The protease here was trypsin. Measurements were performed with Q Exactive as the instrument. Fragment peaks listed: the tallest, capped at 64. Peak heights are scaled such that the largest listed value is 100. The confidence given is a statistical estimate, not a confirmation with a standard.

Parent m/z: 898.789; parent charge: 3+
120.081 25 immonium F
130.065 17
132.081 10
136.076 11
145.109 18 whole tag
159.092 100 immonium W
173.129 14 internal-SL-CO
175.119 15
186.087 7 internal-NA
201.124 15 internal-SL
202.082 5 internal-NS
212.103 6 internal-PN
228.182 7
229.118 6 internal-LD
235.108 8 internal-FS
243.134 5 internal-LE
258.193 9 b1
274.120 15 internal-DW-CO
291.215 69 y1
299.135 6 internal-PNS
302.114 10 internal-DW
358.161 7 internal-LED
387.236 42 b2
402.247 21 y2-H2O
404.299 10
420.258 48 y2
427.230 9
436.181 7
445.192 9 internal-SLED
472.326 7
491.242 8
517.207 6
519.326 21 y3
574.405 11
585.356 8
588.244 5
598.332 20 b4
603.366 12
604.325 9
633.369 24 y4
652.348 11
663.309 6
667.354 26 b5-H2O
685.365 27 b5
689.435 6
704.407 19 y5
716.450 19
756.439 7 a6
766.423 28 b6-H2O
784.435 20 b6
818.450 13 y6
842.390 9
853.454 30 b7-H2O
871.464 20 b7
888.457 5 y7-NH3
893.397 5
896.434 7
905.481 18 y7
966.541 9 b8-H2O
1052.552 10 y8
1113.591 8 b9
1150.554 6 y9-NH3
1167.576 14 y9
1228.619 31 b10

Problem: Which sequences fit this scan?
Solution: (+144.10)-IEPNSVSLEDWLDFSNANVEK(+144.10), probability 0.99

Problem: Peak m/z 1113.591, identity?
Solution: The peak at m/z 1113.591 is b9: the first 9 residues (IEPNSVSLE), charge 1+.

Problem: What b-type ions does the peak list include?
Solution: b1, b2, b4, b5, b6, b7, b9 and b10.